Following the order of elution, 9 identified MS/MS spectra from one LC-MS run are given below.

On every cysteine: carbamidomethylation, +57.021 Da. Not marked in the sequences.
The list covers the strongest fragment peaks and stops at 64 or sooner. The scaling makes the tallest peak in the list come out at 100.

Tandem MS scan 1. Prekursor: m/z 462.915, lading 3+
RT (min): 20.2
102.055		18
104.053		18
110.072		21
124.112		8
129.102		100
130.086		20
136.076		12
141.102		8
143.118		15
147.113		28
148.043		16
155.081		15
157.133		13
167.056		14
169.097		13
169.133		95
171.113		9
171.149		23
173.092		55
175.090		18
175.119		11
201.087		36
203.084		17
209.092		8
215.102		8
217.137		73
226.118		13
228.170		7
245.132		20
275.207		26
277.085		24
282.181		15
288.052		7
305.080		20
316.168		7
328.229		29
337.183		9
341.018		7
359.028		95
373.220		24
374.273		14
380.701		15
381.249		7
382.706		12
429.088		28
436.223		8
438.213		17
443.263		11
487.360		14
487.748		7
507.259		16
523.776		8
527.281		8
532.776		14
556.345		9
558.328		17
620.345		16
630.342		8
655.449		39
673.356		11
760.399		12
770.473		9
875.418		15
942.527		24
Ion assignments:
147.113	y1 +K
275.207	y2 +K
374.273	y3 +V
487.360	y4 +L
655.449	y6 +PA
328.229	y6(2+)
770.473	y7 +D
942.527	y9 +GD
245.132	b2 +IM
316.168	b3 +A
129.102	y1-H2O
130.086	y1-NH3
527.281	y10-H2O(2+)
217.137	a2
282.181	int. PAL
381.249	int. PALV
102.055	Imm-E
104.053	Imm-M
Candidate sequences:
- IMAEGDDPALVKK (confidence 99%)

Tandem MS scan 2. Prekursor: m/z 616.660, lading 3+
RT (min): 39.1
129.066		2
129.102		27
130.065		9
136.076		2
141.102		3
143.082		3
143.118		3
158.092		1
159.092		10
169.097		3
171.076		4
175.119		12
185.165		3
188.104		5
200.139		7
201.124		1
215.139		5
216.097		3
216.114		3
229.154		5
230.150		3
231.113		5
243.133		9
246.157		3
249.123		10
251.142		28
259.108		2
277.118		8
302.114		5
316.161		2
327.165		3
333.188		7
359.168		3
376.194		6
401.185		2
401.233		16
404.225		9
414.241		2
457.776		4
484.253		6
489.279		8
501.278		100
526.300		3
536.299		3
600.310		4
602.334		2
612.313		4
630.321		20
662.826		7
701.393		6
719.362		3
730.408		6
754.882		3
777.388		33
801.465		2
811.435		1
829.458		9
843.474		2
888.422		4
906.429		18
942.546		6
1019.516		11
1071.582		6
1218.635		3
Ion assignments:
175.119	y1 +R
246.157	y2 +A
333.188	y3 +S
404.225	y4 +A
501.278	y5 +P
251.142	y5(2+)
630.321	y6 +E
777.388	y7 +F
906.429	y8 +E
1019.516	y9 +L
200.139	b2 +AK
829.458	b7
942.546	b8 +L
1071.582	b9 +E
536.299	b9(2+)
158.092	y1-NH3
316.161	y3-NH3
484.253	y5-NH3
612.313	y6-H2O
888.422	y8-H2O
526.300	b5-H2O
801.465	a7
141.102	int. PA-CO
169.097	int. PA
215.139	int. LE-CO
230.150	int. KT
243.133	int. LE
249.123	int. EF-CO
259.108	int. EF-H2O
277.118	int. EF
302.114	int. DW
327.165	int. PASA
401.185	int. DWV
159.092	Imm-W
Candidate sequences:
- AKTKDWVLEFEPASAR (confidence 98%)

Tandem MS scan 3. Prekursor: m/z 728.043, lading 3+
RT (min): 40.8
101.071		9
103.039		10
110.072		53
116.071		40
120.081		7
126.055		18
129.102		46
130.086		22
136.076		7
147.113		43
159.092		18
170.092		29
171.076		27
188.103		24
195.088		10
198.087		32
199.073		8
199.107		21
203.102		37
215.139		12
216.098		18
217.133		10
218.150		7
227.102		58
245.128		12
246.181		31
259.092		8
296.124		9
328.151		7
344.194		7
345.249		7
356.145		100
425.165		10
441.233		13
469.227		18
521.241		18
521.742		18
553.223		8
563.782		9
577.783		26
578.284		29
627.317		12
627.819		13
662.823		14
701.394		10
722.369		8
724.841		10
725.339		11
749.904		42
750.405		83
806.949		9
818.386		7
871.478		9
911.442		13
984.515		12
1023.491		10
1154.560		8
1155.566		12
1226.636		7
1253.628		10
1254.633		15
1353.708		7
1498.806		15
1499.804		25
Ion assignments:
147.113	y1 +K
246.181	y2 +V
345.249	y3 +V
1498.806	y14
749.904	y14(2+)
216.098	b2 +QS
129.102	y1-H2O
130.086	y1-NH3
198.087	b2-H2O
199.073	b2-NH3
296.124	b3-NH3
425.165	b4-NH3
553.223	b5-H2O
101.071	a1
188.103	a2
722.369	precursor-NH3(3+)
356.145	int. PEE
469.227	int. PEEI
120.081	Imm-F
1499.804	y14 13C
Candidate sequences:
- QSPEEIPGGDFDRPAQLVVK (confidence 90%)

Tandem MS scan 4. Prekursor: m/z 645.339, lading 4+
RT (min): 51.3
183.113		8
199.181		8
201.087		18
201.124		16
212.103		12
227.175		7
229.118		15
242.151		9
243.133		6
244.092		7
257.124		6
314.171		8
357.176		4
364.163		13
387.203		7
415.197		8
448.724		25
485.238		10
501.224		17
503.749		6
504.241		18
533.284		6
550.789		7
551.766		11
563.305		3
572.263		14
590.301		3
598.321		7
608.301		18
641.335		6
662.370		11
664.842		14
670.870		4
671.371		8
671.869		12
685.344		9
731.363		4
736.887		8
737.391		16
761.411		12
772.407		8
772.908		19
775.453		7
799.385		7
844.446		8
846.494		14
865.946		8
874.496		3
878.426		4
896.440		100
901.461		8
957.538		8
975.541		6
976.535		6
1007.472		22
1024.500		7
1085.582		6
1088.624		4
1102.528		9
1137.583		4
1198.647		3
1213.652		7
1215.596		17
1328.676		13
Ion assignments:
364.163	y3 +GCK
501.224	y4 +H
572.263	y5 +A
685.344	y6 +L
799.385	y7 +N
896.440	y8 +P
448.724	y8(2+)
1024.500	y9 +Q
1137.583	y10 +L
229.118	b2 +ID
357.176	b3 +Q
485.238	b4 +Q
598.321	b5 +I
1215.596	b10
608.301	b10(2+)
1328.676	b11 +L
664.842	b11(2+)
1007.472	y9-NH3
504.241	y9-NH3(2+)
737.391	b6-NH3
201.124	a2
199.181	int. LL-CO
212.103	int. PN
227.175	int. LL
242.151	int. QI
244.092	int. DQ
257.124	int. QQ
533.284	int. PNLAH
590.301	int. PNLAHG
Candidate sequences:
- IDQQIRPCFGLLLQPNLAHGCK (confidence 99%)

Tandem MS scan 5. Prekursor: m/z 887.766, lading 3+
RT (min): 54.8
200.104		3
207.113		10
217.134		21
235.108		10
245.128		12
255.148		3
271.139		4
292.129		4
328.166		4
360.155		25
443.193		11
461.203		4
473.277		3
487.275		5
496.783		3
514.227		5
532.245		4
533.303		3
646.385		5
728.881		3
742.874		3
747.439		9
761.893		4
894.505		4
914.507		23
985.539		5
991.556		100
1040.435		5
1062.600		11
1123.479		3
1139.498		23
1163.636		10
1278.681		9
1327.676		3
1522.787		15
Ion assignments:
533.303	y5
646.385	y6 +I
747.439	y7 +T
894.505	y8 +F
991.556	y9 +P
1062.600	y10 +A
1163.636	y11 +T
1278.681	y12 +D
1522.787	y14 +PF
761.893	y14(2+)
235.108	b2 +AY
1040.435	b9
1139.498	b10 +V
487.275	y9-H2O(2+)
207.113	a2
217.134	int. PF-CO
245.128	int. PF
271.139	int. NGV
360.155	int. PFD
461.203	int. PFDT
Candidate sequences:
- AYMTCNKNGVPFDTAPFTITSGIR (confidence 90%)

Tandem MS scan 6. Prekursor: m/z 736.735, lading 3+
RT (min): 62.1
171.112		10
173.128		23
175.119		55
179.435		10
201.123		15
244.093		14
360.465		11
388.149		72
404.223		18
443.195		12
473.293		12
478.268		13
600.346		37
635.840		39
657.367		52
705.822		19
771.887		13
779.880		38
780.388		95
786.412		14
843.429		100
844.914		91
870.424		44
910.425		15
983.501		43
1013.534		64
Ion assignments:
175.119	y1 +R
404.223	y3 +TQ
600.346	y5 +PV
657.367	y6 +G
786.412	y7 +E
843.429	y8 +G
1013.534	y10 +GL
870.424	b8
983.501	b9 +I
171.112	int. GL
173.128	int. LS-CO
201.123	int. LS
244.093	int. EN
Candidate sequences:
- PLSISENEILVGLGEGPVTQR (confidence 90%)

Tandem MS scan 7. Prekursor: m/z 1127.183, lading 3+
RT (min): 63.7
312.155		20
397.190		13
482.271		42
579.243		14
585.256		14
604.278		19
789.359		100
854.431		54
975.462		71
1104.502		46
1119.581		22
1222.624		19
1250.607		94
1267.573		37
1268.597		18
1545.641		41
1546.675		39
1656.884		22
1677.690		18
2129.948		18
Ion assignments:
604.278	y4
789.359	y6 +GQ
975.462	y8 +SV
1104.502	y9 +E
1267.573	y10 +Y
1545.641	y12 +DY
2129.948	y18
482.271	b4
854.431	b8
1119.581	b11 +PPA
1250.607	b12 +M
1546.675	y28-H2O(2+)
1222.624	a12
312.155	int. PVD
397.190	int. PPAM
Candidate sequences:
- LRPDPSSTPPAMPVDAAMDYYESVGQNWER (confidence 90%)

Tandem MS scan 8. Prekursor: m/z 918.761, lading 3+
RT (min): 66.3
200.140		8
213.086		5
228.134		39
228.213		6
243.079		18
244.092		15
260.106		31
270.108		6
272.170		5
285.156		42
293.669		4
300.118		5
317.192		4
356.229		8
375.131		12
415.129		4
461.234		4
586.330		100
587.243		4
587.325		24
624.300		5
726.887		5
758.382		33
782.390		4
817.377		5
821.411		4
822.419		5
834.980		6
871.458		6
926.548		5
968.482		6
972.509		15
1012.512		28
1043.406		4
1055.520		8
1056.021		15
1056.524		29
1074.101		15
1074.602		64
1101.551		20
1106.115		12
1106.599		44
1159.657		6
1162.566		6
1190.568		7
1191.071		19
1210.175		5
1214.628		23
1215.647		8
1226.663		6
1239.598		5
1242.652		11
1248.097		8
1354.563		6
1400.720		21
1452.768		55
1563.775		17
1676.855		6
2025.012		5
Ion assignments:
586.330	y5
293.669	y5(2+)
758.382	y7 +GD
871.458	y8 +I
972.509	y9 +T
1101.551	y10 +E
1214.628	y11 +L
1400.720	y12 +W
1563.775	y13 +Y
782.390	y13(2+)
1676.855	y14 +L
1012.512	y17(2+) +PSY
1056.021	y18(2+) +S
1190.568	y21(2+) +GPD
1248.097	y22(2+) +D
260.106	b2 +MQ
375.131	b3 +D
1354.563	b12
285.156	y5-NH3(2+)
1239.598	y22-NH3(2+)
243.079	b2-NH3
415.129	b4-NH3
200.140	int. AK
213.086	int. PD
244.092	int. QD
270.108	int. DGP
300.118	int. PDS
624.300	int. PSYLY
1056.524	y18(2+) 13C
1191.071	y21(2+) 13C
Candidate sequences:
- MQDGPDSPSYLYWLETIGDPAKDR (confidence 99%)

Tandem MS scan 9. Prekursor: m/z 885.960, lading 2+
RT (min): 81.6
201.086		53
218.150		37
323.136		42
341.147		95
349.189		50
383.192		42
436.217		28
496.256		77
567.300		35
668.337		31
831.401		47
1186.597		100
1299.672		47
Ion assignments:
218.150	y2 +AK
349.189	y3 +M
496.256	y4 +F
567.300	y5 +A
668.337	y6 +T
831.401	y7 +Y
1186.597	y10 +NQL
1299.672	y11 +L
201.086	b2 +EA
341.147	b4-H2O
Candidate sequences:
- EAASLLNQLYTAFMAK (confidence 99%)

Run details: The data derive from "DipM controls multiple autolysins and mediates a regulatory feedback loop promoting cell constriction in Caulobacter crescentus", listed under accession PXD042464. Derived from Caulobacter vibrioides. Recorded for this sample: strain: NA1000 derivative; material: cells; extract: anti-FLAG co-immunoprecipitation after formaldehyde crosslinking. Cleaved with trypsin. The fragmentation method was HCD, and the measurements were made on Q Exactive Plus.